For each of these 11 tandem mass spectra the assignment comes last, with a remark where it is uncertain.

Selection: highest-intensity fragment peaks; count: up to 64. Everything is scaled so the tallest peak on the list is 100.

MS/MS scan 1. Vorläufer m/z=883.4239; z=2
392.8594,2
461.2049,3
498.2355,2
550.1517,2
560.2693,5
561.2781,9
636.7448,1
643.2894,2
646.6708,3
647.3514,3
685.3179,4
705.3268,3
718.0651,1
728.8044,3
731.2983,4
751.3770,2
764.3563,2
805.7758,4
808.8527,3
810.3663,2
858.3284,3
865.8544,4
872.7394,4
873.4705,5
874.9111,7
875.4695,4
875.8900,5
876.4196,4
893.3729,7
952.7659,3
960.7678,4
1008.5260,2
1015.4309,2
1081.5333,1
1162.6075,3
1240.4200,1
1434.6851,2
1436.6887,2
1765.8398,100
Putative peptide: SPFEVK[hydroxyisobutyryl]VGTEC[Carbamidomethyl]GNQK [very low]
Identified fragments:
  893.37 y(8)
  1434.69 y(12)
  461.20 b(4)
  560.27 b(5)
  873.47 b(7)
  810.37 b(14)²⁺
  874.91 p-NH3²⁺
  1765.84 p

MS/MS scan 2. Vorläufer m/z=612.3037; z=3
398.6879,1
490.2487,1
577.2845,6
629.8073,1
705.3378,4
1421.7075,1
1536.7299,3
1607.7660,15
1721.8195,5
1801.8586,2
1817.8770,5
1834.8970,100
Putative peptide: M[Oxidation]RK[Carboxymethyl]SQLQNEEELQK [low] or LDWKAVEDMVASVEDK [very low]
Identified fragments, taking the likeliest candidate:
  629.81 y(10)²⁺
  490.25 b(3)
  577.28 b(4)
  705.34 b(5)
  1834.90 p

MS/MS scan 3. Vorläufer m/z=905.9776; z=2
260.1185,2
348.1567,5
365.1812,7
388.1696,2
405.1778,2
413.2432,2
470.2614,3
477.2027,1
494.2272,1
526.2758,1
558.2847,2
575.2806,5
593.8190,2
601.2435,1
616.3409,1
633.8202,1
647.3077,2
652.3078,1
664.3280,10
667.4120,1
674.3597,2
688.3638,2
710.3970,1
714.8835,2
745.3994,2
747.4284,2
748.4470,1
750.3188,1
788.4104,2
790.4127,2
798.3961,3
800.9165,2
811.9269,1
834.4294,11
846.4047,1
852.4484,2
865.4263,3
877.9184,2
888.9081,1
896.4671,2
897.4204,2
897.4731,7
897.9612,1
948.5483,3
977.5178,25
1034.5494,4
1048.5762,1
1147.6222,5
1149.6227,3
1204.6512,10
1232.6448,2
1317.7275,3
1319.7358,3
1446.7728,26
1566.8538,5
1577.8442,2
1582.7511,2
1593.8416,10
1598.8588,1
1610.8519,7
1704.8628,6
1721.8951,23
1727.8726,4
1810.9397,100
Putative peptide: NVNAGGHK[hydroxyisobutyryl]LGLGLEFQA [high]
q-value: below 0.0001
Source protein: Non-selective voltage-gated ion channel VDAC1 (Vdac1, Q60932)
Identified fragments:
  365.18 y(3)
  494.23 y(4)
  664.33 y(6)
  834.43 y(8)
  977.52 b(9)
  1034.55 b(10)
  1147.62 b(11)
  1204.65 b(12)
  1317.73 b(13)
  1446.77 b(14)
  1593.84 b(15)
  1721.90 b(16)
  348.16 y(3)-NH3
  477.20 y(4)-NH3
  647.31 y(6)-NH3
  790.41 y(15)-H2O²⁺
  593.82 b(12)-H2O²⁺
  714.88 b(14)-H2O²⁺
  788.41 b(15)-H2O²⁺
  1704.86 b(16)-NH3
  852.45 b(16)-H2O²⁺
  897.47 p-NH3²⁺
  1810.94 p
  405.18 EFQ internal
  413.24 LGLE internal

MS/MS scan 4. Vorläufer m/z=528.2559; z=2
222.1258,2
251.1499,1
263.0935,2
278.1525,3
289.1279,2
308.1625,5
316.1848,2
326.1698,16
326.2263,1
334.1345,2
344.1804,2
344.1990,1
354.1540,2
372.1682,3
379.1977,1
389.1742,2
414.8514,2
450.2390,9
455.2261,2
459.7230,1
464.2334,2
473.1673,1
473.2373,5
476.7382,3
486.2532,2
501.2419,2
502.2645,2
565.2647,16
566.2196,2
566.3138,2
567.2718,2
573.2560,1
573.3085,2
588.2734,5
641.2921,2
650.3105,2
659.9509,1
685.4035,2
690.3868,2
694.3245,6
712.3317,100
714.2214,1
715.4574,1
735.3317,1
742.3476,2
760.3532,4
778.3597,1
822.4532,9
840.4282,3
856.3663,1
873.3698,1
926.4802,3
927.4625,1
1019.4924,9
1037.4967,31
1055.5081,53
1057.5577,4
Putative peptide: EK[hydroxyisobutyryl]FDATMK [high]
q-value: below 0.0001
Source protein: Carnitine O-palmitoyltransferase 2, mitochondrial (Cpt2, P52825)
Identified fragments:
  278.15 y(2)
  379.20 y(3)
  450.24 y(4)
  565.26 y(5)
  712.33 y(6)
  344.18 b(2)
  778.36 b(6)
  694.32 y(6)-H2O
  455.23 y(7)-NH3²⁺
  326.17 b(2)-H2O
  473.24 b(3)-H2O
  760.35 b(6)-H2O
  316.18 a(2)
  1055.51 p

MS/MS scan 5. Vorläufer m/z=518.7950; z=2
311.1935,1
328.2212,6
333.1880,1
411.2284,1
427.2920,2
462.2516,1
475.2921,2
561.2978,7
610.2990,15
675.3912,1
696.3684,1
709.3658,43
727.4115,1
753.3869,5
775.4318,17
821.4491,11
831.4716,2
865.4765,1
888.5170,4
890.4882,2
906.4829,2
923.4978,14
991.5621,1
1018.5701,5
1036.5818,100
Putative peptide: IK[hydroxyisobutyryl]VWNYK [high]
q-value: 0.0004
Source protein: Coatomer subunit alpha (Copa, Q8CIE6)
Identified fragments:
  610.30 y(4)
  709.37 y(5)
  923.50 y(6)
  462.25 y(6)²⁺
  328.22 b(2)
  427.29 b(3)
  727.41 b(5)
  890.49 b(6)
  906.48 y(6)-NH3
  311.19 b(2)-NH3
  1036.58 p

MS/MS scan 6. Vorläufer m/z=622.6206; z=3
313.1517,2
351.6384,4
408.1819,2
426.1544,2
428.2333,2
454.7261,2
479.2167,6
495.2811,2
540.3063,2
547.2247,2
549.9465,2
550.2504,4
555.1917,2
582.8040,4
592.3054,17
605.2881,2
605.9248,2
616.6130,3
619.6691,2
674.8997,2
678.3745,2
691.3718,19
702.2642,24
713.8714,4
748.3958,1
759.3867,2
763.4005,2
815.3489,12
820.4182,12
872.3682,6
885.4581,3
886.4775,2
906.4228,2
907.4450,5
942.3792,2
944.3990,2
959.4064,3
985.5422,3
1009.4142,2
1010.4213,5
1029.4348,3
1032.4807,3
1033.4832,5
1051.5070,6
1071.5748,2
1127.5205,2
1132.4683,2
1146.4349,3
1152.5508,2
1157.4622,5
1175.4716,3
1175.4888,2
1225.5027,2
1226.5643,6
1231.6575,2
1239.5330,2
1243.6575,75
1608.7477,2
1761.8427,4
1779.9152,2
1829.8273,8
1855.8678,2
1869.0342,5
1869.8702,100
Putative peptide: HC[Carbamidomethyl]QEFLGSSEVINW[Dioxidation]K [high]
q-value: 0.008
Source protein: Glycine N-acyltransferase-like protein Keg1 (Keg1, Q9DCY0)
Identified fragments:
  479.22 y(3)
  592.31 y(4)
  691.37 y(5)
  820.42 y(6)
  907.45 y(7)
  1051.51 y(9)
  582.80 y(10)²⁺
  426.15 b(3)
  555.19 b(4)
  702.26 b(5)
  351.64 b(5)²⁺
  815.35 b(6)
  408.18 b(6)²⁺
  872.37 b(7)
  959.41 b(8)
  1175.47 b(10)
  1033.48 y(9)-H2O
  942.38 b(8)-NH3
  1157.46 b(10)-H2O
  616.61 p-H2O³⁺

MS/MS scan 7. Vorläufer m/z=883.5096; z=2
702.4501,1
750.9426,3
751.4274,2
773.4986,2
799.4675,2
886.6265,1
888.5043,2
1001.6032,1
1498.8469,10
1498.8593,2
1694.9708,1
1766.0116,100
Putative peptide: APVPASELLDAK[hydroxyisobutyryl]ILSR [very low]
Identified fragments:
  702.45 y(5)
  773.50 y(6)
  888.50 y(7)
  1001.60 y(8)
  1498.85 y(13)
  799.47 y(14)²⁺
  1694.97 y(15)
  1766.01 p

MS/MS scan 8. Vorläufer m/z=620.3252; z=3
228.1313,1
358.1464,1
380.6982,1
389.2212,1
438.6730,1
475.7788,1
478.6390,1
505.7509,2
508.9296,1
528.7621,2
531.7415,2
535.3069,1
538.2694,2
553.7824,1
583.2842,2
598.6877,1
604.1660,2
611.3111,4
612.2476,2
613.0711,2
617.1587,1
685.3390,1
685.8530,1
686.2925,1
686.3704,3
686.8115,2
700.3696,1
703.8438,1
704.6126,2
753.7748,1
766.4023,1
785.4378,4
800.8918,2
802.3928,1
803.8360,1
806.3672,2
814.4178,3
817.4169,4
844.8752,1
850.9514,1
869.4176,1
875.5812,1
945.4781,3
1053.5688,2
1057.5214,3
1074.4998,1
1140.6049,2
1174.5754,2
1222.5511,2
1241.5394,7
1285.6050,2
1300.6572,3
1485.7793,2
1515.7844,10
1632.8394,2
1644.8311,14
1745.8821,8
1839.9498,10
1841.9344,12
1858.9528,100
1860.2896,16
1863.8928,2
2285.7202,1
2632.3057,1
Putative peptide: LTEK[hydroxyisobutyryl]QVEQGSFHELK [moderate]
Identified fragments:
  380.70 y(6)²⁺
  817.42 y(7)
  945.48 y(8)
  1515.78 y(12)
  1644.83 y(13)
  1745.88 y(14)
  686.37 b(5)
  785.44 b(6)
  528.76 y(9)-H2O²⁺
  814.42 y(13)-NH3²⁺
  1858.95 p

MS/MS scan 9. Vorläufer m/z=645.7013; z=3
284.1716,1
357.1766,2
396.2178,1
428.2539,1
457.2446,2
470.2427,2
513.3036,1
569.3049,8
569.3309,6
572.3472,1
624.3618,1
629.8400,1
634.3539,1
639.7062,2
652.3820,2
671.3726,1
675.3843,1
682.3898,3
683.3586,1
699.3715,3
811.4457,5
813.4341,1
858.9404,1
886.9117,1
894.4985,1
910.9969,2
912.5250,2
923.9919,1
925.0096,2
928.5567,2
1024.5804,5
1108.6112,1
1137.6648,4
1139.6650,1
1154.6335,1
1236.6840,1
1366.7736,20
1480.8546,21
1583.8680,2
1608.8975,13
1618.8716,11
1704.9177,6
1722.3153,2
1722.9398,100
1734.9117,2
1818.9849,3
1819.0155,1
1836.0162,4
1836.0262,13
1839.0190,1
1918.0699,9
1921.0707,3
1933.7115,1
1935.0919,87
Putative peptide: VLNELTQLK[hydroxyisobutyryl]QLVDAHK [high]
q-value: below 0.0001
Source protein: Ankycorbin (Rai14, Q9EP71)
Identified fragments:
  284.17 y(2)
  569.30 y(5)
  682.39 y(6)
  1024.58 y(8)
  1137.66 y(9)
  1608.90 y(13)
  1722.94 y(14)
  1836.03 y(15)
  569.33 b(5)
  624.36 y(10)-H2O²⁺
  1704.92 y(14)-H2O
  1818.98 y(15)-NH3
  894.50 b(8)-NH3
  1236.68 b(10)-NH3
  675.38 b(11)-NH3²⁺
  1935.09 p
  357.18 LNE internal

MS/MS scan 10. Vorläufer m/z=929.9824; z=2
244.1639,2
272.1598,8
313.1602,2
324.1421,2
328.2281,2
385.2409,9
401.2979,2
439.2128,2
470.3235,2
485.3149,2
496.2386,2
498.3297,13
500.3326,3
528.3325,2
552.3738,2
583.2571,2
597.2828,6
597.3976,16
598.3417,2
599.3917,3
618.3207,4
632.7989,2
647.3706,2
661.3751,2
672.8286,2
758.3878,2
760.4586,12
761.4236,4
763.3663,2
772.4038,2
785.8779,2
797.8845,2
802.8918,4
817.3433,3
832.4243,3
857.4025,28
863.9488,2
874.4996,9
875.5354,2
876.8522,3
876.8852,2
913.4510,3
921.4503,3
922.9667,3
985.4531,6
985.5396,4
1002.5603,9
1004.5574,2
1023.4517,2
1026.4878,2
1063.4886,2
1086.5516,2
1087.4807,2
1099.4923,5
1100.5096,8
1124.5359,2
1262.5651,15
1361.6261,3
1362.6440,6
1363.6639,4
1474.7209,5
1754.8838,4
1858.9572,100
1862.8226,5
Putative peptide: GK[hydroxyisobutyryl]IIVYNQPYTGYEK [high]
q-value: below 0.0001
Source protein: Carboxypeptidase Q (Cpq, Q9WVJ3)
Identified fragments:
  439.21 y(3)
  496.24 y(4)
  597.28 y(5)
  857.40 y(7)
  985.45 y(8)
  1099.49 y(9)
  1262.57 y(10)
  1361.63 y(11)
  1474.72 y(12)
  272.16 b(2)
  385.24 b(3)
  498.33 b(4)
  597.40 b(5)
  760.46 b(6)
  874.50 b(7)
  1002.56 b(8)
  785.88 y(13)-NH3²⁺
  985.54 b(8)-NH3
  244.16 a(2)
  1858.96 p

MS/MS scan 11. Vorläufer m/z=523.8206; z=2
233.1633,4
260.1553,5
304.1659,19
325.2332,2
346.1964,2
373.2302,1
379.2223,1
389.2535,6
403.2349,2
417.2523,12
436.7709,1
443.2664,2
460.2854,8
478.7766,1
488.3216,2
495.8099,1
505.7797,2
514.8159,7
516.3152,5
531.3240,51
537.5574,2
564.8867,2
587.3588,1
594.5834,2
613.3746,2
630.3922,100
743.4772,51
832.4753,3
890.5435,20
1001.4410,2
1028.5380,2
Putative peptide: GVFIVAAK[hydroxyisobutyryl]R [high]
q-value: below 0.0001
Source protein: 3-ketoacyl-CoA thiolase, mitochondrial (Acaa2, Q8BWT1)
Identified fragments:
  389.25 y(2)
  460.29 y(3)
  531.32 y(4)
  630.39 y(5)
  743.48 y(6)
  890.54 y(7)
  304.17 b(3)
  417.25 b(4)
  516.32 b(5)
  587.36 b(6)
  436.77 b(8)²⁺
  443.27 y(3)-NH3
  613.37 y(5)-NH3
  488.32 a(5)
  514.82 p-H2O²⁺

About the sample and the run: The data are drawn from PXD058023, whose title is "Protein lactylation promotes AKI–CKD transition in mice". Sample origin: Mus musculus. The digesting enzyme was trypsin. Note that the instrument was timsTOF Pro. Peaks come from MaxQuant's processed lists, in which most multiply charged fragments are given as 1+.